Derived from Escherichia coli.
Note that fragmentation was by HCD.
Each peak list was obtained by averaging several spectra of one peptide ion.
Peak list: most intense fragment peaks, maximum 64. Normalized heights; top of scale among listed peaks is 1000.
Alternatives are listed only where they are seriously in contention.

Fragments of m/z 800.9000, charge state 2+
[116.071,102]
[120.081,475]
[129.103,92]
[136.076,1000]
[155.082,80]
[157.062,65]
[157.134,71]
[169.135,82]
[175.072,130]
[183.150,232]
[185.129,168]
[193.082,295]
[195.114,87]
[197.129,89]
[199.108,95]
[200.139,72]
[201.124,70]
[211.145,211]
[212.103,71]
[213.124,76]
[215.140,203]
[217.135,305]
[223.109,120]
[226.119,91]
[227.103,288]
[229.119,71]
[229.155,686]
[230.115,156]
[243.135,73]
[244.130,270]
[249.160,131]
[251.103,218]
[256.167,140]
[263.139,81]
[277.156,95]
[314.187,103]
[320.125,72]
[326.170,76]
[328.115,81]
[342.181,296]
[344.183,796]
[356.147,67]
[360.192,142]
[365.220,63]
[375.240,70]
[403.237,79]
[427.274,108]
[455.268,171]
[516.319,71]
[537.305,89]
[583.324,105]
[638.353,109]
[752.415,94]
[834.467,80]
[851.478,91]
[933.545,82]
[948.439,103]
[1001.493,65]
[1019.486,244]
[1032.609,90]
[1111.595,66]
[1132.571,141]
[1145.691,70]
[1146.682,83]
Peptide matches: {"LAAFLGMEDAILYSS": "99%"}
Share of listed intensity explained: 31%
Protein: 2-amino-3-ketobutyrate coenzyme A ligase (kbl, P0AB77)
Protein positions: 96-110
Stretches of unproven order: L1-A2, G6-D9
Fragment matches:
120.081,imm. F
136.076,imm. Y
157.134,a2
175.072,y2-H2O
185.129,b2
193.082,y2
256.167,b3
356.147,y3
375.240,a4
403.237,b4
516.319,b5
948.439,b9
1001.493,b10-H2O
1019.486,b10
1132.571,b11